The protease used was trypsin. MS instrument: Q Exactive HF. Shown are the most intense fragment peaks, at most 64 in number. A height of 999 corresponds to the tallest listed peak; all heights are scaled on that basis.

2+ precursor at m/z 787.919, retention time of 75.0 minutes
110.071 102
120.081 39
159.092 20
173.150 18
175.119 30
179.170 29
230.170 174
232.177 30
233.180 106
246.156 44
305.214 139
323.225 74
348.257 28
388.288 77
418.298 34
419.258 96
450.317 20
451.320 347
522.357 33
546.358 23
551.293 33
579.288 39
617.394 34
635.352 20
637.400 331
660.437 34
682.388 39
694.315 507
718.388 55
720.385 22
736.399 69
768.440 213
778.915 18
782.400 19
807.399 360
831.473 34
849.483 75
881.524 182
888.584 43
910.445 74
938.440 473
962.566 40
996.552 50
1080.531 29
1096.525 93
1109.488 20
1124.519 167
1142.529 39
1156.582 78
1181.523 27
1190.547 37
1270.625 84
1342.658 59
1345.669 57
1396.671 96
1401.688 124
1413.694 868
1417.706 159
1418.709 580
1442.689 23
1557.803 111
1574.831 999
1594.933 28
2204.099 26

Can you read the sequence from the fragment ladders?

Precursor (2+) at m/z 787.919: neutral mass 1573.823 Da.

y series | from C-terminus | start H2O + H+ (19.018):
y1 451.320: +432.302 = K(+304.21)
y2 637.400: +186.080 = W
y3 768.440: +131.040 = M
y4 881.524: +113.084 = L/I
y5 996.552: +115.028 = D
y6 1156.582: +160.030 = C(+57.02)
The whole peptide (MH+) lies 418.25 above the last y ion, matching N with the terminal +304.21

With a proton (1.007) as the starting point, the b ladder from the N-terminus reads:
b1 419.258: +418.251 = N with the terminal +304.21
b2 579.288: +160.030 = C(+57.02)
b3 694.315: +115.027 = D
b4 807.399: +113.084 = L/I
b5 938.440: +131.041 = M
b6 1124.519: +186.079 = W
MH+ less water exceeds the last b ion by 432.30, corresponding to K(+304.21)

We match the spectrum to [TMTpro]-NC[Carbamidomethyl]DLMWK[TMTpro], calculated mass 1573.824 Da. The mass differences alone cannot distinguish L from I.

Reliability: 0.99
Explained peaks:
159.092  immonium W
305.214  whole tag
419.258  b1
451.320  y1
551.293  a2
579.288  b2
637.400  y2
694.315  b3
768.440  y3
778.915  prec-H2O²⁺
807.399  b4
881.524  y4
910.445  a5
938.440  b5
996.552  y5
1096.525  a6
1124.519  b6
1156.582  y6
1574.831  prec
Probably mixed in: [TMTpro]-GC[Carbamidomethyl]ITIIGGGDTATC[Carbamidomethyl]C[Carbamidomethyl]AK[TMTpro], 3+, precursor 788.40. Ions: y2 522.357, b3 635.352, y3 682.388, b4 736.399, b5 849.483, b6 962.566